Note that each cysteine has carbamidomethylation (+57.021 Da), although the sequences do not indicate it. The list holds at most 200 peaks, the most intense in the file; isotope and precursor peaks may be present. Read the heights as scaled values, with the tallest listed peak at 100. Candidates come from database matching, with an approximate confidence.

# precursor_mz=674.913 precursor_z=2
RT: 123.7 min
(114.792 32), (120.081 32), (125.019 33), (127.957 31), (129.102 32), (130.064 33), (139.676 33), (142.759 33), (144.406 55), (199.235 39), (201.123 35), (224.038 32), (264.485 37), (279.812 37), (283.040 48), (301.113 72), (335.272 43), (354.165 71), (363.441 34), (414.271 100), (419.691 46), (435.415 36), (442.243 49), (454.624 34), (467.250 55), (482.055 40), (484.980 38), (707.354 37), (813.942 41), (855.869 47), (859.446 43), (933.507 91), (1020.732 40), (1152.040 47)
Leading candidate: [-17.0265]-QLELILNKPGLK
Match confidence: low, 55%
Other possibilities: [-17.0265]-QLELLLNKPGLK, very low, 30%
I/L variants: identical fragment masses.
Precursor neutral mass: 1347.811 Da
Peak identities, assuming the first: 414.271 (y4), 354.165 (b3), 467.250 (b4), 129.102 (y1-18)

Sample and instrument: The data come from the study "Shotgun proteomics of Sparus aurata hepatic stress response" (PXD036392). The sample was obtained from Sparus aurata. enzyme=trypsin. Spectra from Q Exactive.